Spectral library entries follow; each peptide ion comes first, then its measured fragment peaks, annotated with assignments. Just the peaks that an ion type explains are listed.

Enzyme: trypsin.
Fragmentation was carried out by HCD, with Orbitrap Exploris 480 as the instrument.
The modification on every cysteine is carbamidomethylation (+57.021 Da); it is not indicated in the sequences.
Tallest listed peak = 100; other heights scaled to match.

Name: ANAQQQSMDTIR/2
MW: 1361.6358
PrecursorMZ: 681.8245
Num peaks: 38
158.092 9 a2
169.060 17 b2-NH3
172.108 2 internal AQ-CO
175.119 23 y1
186.087 71 b2
200.103 17 internal AQ
229.129 2 a3
239.114 8 b3-H2O
240.098 20 b3-NH3
257.124 54 b3
288.203 7 y2
314.147 7 internal NAQ
328.161 5 internal AQQ
367.172 4 b4-H2O
368.156 17 b4-NH3
385.181 12 b4
389.250 30 y3
472.216 2 internal QQQS
480.731 14 y8-H2O++
496.215 8 b5-NH3
504.276 27 y4
513.242 7 b5
544.762 19 y9-H2O++
580.769 4 y10-NH3++
624.271 4 b6-NH3
635.318 26 y5
722.349 82 y6
832.398 12 y7-H2O
833.383 21 y7-NH3
850.407 70 y7
960.455 10 y8-H2O
961.441 26 y8-NH3
978.466 100 y8
1088.505 3 y9-H2O
1089.498 19 y9-NH3
1106.524 30 y9
1160.534 5 y10-NH3
1177.561 25 y10
Chance of being right: 0.99

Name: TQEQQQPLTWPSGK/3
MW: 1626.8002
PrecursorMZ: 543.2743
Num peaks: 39
129.102 21 y1-H2O
147.113 4 y1
159.091 17 immonium W
183.149 18 internal PL-CO
186.123 4 y2-H2O
204.134 10 y2
211.144 8 internal PL
212.103 5 b2-H2O
230.113 35 b2
240.098 22 internal QE-H2O
257.124 9 internal QQ
258.109 7 internal QE
260.140 4 internal TW-CO
288.134 6 internal TW
291.166 11 y3
294.181 4 internal PLT-H2O
312.192 11 internal PLT
341.145 7 b3-H2O
359.156 14 b3
368.156 10 internal QEQ-H2O
370.208 10 y4-H2O
385.183 4 internal QQQ
386.165 5 internal QEQ
388.219 100 y4
434.239 5 y8-H2O++
443.245 9 y8++
469.203 6 b4-H2O
470.186 4 b4-NH3
487.214 24 b4
498.269 5 y9-H2O++
574.298 21 y5
598.245 4 b5-NH3
615.273 14 b5
675.345 36 y6
726.307 7 b6-NH3
743.330 13 b6
788.429 12 y7
867.470 6 y8-H2O
885.482 47 y8
Chance of being right: 0.99